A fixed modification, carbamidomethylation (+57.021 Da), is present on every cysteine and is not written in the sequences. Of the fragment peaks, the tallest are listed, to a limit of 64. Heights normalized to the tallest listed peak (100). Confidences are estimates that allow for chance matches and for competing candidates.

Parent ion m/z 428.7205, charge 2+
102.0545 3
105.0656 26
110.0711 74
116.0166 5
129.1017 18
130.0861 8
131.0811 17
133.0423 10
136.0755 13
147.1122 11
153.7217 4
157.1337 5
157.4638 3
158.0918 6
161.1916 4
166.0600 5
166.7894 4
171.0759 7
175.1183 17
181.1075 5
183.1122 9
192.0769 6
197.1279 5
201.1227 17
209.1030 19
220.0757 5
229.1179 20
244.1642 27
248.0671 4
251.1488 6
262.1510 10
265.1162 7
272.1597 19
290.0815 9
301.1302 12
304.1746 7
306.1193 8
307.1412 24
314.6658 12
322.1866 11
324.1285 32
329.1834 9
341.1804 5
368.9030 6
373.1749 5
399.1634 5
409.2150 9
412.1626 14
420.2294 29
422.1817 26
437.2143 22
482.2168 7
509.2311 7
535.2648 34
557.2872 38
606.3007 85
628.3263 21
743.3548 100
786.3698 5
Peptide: LDAHLCK
Assignment confidence: confident
Could also be: none found
PTMs: only the fixed ones | Chemical formula: C36H61N11O11S | Calculated monoisotopic mass: 855.4273 Da | Error: -1.0 ppm | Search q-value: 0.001 | Observed mass: 855.426 Da
Assignments: {"110.0711": "imm(H)", "129.1017": "y1-H2O", "130.0861": "y1-NH3", "133.0423": "imm(C(cam))", "147.1122": "y1", "181.1075": "internal AH-CO", "201.1227": "a2", "209.1030": "internal AH", "229.1179": "b2", "251.1488": "internal HL", "272.1597": "a3", "307.1412": "y2", "314.6658": "y5(2+)", "322.1866": "internal AHL", "324.1285": "internal DAH", "420.2294": "y3", "437.2143": "b4", "482.2168": "internal AHLC", "557.2872": "y4", "628.3263": "y5", "743.3548": "y6"}

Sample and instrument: Proteins were proteolysed with trypsin. The peptides were measured on Orbitrap Fusion Lumos.